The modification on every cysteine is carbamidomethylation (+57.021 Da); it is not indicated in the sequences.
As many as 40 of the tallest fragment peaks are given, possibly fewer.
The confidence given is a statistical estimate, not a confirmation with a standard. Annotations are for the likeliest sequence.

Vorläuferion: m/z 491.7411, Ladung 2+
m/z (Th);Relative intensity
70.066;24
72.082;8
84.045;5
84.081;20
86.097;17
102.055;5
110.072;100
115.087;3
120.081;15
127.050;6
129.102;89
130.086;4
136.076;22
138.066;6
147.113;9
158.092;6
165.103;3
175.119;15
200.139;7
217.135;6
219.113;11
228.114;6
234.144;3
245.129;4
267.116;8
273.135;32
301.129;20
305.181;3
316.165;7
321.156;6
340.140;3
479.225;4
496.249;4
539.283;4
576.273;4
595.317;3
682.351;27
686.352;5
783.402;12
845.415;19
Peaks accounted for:
ion	m/z
y1 +R	175.119
y4 +SAY	496.249
y5 +V	595.317
y6 +S	682.351
y7 +Y	845.415
b2 +HY	301.129
y1-NH3	158.092
y2-NH3	321.156
y4-NH3	479.225
a2	273.135
Imm-V	72.082
Imm-H	110.072
Imm-Y	136.076
Candidates:
  HYSVSAYR	99%
PTMs: none; Elemental formula: C44H63N13O13; Monoisotopic mass: 981.4668 Da; Precursor error: +0.8 ppm; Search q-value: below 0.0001

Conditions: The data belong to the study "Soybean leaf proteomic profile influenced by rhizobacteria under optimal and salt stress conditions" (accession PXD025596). The sample analysed here came from Glycine max. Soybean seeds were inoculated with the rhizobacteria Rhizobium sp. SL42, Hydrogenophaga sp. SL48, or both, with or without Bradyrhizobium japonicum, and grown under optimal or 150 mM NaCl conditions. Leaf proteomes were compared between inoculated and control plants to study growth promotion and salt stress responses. Sample details: material: leaf; setting: growth chamber, vermiculite; time: 28 days after planting. Digestion: trypsin. Acquisition instrument: Q Exactive HF.